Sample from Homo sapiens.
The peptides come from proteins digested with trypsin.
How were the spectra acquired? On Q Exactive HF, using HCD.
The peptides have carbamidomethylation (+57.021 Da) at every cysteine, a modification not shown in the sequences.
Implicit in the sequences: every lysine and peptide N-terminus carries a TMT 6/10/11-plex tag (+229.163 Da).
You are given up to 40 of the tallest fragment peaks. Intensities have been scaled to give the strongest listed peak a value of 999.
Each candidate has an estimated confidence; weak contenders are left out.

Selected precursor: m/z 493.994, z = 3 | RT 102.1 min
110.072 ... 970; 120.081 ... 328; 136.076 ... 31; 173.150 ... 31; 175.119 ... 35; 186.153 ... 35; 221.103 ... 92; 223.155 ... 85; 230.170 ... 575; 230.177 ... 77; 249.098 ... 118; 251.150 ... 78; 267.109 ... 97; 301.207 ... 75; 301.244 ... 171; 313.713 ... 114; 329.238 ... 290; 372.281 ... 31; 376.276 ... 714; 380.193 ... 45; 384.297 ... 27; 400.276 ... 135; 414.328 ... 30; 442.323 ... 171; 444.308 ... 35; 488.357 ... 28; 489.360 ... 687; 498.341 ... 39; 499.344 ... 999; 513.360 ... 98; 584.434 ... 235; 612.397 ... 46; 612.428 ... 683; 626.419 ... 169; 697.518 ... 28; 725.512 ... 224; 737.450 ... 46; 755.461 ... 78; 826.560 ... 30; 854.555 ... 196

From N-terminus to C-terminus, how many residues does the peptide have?
The peptide has 9 residues.

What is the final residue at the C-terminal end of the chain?
K, lysine.

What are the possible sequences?
  VIGIIEHLK (very strong)

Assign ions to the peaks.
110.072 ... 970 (imm(H)); 120.081 ... 328 (unknown); 136.076 ... 31 (unknown); 173.150 ... 31 (unknown); 175.119 ... 35 (unknown); 186.153 ... 35 (unknown); 221.103 ... 92 (unknown); 223.155 ... 85 (internal HL-CO); 230.170 ... 575 (intact tag); 230.177 ... 77 (unknown); 249.098 ... 118 (internal EH-H2O); 251.150 ... 78 (internal HL); 267.109 ... 97 (internal EH); 301.207 ... 75 (unknown); 301.244 ... 171 (a_1); 313.713 ... 114 (y_3++); 329.238 ... 290 (b_1); 372.281 ... 31 (unknown); 376.276 ... 714 (y_1); 380.193 ... 45 (internal IEH); 384.297 ... 27 (unknown); 400.276 ... 135 (unknown); 414.328 ... 30 (a_2); 442.323 ... 171 (b_2); 444.308 ... 35 (unknown); 488.357 ... 28 (unknown); 489.360 ... 687 (y_2); 498.341 ... 39 (unknown); 499.344 ... 999 (b_3); 513.360 ... 98 (unknown); 584.434 ... 235 (a_4); 612.397 ... 46 (unknown); 612.428 ... 683 (b_4); 626.419 ... 169 (y_3); 697.518 ... 28 (a_5); 725.512 ... 224 (b_5); 737.450 ... 46 (y_4-H2O); 755.461 ... 78 (y_4); 826.560 ... 30 (a_6); 854.555 ... 196 (b_6)

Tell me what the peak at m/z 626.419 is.
The peak at m/z 626.419 comes from y_3, that is, the last 3 residues (HLK), charge 1+.

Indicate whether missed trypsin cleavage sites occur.
No missed sites.

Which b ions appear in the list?
b1, b2, b3, b4, b5 and b6.